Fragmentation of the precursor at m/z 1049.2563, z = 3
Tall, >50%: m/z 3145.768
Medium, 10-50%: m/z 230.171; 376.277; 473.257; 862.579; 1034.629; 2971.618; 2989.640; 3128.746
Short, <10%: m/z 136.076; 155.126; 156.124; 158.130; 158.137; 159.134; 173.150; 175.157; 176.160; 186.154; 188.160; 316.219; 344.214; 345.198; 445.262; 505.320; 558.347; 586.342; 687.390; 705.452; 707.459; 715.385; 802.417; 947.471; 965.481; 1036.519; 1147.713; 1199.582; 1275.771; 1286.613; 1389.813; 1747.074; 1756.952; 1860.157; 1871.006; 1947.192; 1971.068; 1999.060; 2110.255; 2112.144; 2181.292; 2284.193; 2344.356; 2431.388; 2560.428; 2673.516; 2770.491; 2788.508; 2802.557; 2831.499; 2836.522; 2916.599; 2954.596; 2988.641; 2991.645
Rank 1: [TMT6plex]-NELESYAYSLK[TMT6plex]NQIGDK[TMT6plex]EK[TMT6plex]
Conf.: firm, 99%
Chemical formula: C129[13C]16H233N29[15N]4O43; Calculated mass: 3144.7478 Da; Error: -0.2 ppm; Intensity explained: 74%; Backbone bonds with an ion: 17 of 18; Species: Homo sapiens; Order not fixed by the main ion series: G15-D16
Fragment annotation:
* 136.076 = immonium Y
* 230.171 = whole tag
* 316.219 = a1
* 344.214 = b1
* 376.277 = y1
* 445.262 = a2
* 473.257 = b2
* 505.320 = y2
* 558.347 = a3
* 586.342 = b3
* 687.390 = a4
* 715.385 = b4
* 802.417 = b5
* 862.579 = y3
* 947.471 = b6-H2O
* 965.481 = b6
* 1034.629 = y5
* 1036.519 = b7
* 1147.713 = y6
* 1199.582 = b8
* 1275.771 = y7
* 1286.613 = b9
* 1389.813 = y8
* 1747.074 = y9
* 1756.952 = b11
* 1860.157 = y10
* 1871.006 = b12
* 1947.192 = y11
* 1971.068 = a13
* 1999.060 = b13
* 2110.255 = y12
* 2112.144 = b14
* 2181.292 = y13
* 2284.193 = b16
* 2344.356 = y14
* 2431.388 = y15
* 2560.428 = y16
* 2673.516 = y17
* 2770.491 = b18
* 2802.557 = y18
* 3145.768 = precursor

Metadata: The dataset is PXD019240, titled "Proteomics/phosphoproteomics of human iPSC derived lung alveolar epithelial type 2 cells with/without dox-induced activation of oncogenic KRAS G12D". This one is from Homo sapiens. Recorded for this sample: strain: iPSC line with NKX2-1 GFP and SFTPC tdTomato reporters; material: iPSC-derived alveolar epithelial type 2 cells; genotype: doxycycline-inducible KRAS G12D in AAVS1; extract: whole proteome; tmt mix: doxycycline vs vehicle. Digested with trypsin. Which instrument? Q Exactive HF-X. Fragment peaks have been charge-reduced to 1+ wherever their charge could be determined.